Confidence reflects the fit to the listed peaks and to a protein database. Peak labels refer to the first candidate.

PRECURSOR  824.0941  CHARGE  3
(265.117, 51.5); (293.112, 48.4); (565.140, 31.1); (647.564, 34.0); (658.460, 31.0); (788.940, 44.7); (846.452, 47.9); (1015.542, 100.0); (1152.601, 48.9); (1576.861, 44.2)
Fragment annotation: 1015.542 -> y9; 1152.601 -> y10 +H; 1576.861 -> y14; 788.940 -> y14 2+; 293.112 -> b2 +YE; 265.117 -> a2
Proposed peptide: YESGMVINPLTIHPDTTLAEIR (prob. 60%)
Measured neutral mass: 2469.260 Da

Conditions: The sample was sourced from Caulobacter vibrioides. Recorded for this sample: strain: NA1000 derivative; material: cells; extract: anti-FLAG co-immunoprecipitation after formaldehyde crosslinking. The proteins were cleaved with trypsin. The instrument was Q Exactive Plus, and the fragmentation method was HCD.